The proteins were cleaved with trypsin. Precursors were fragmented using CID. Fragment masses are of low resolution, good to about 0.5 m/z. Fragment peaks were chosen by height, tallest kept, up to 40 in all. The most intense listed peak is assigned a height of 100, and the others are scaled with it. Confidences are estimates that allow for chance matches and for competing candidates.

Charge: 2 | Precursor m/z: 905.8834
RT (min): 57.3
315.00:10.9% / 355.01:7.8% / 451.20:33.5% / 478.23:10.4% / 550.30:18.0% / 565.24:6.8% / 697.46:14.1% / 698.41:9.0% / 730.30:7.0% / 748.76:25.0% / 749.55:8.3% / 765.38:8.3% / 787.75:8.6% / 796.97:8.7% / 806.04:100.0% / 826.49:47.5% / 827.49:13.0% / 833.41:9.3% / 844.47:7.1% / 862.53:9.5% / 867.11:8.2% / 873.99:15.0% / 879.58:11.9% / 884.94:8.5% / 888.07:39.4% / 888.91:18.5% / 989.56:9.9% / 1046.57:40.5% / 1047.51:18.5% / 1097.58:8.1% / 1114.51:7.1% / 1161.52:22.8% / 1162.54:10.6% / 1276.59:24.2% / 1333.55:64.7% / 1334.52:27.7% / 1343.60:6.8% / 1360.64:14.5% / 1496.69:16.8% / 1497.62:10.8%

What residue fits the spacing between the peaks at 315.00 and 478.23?
Gap of 163.23 observed, consistent with residue mass 163.06 for tyrosine (Y).

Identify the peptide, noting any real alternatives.
#1 SLNYGDDGYEM(+15.99)VFER	99%

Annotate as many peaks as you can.
b_3 = 315.00, y_3 = 451.20, b_4 = 478.23, y_4 = 550.30, y_5 = 697.46, y_12++ = 748.76, b_7 = 765.38, y_13-H2O++ = 796.97, y_13++ = 806.04, y_6 = 826.49, y_6 iso1 = 827.49, y_14++ = 862.53, y_7 = 989.56, y_8 = 1046.57, y_8 iso1 = 1047.51, b_10-NH3 = 1097.58, b_10 = 1114.51, y_9 = 1161.52, y_9 iso1 = 1162.54, y_10 = 1276.59, y_11 = 1333.55, y_11 iso1 = 1334.52, b_12-NH3 = 1343.60, b_12 = 1360.64, y_12 = 1496.69, y_12 iso1 = 1497.62

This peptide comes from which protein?
Trp operon repressor family (SAMN02745229_03042, A0A1M6AV20, Butyrivibrio fibrisolvens), residues 78 to 92.

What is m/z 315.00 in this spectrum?
The ion observed at m/z 315.00 is b_3. It represents the first 3 residues (SLN), charge 1+.

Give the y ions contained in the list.
y3, y4, y5, y6, y7, y8, y9, y10, y11, y12, y13 and y14.

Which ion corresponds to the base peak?
Peak m/z 806.04 -> y_13++: the last 13 residues (NYGDDGYEMVFER), charge 2+.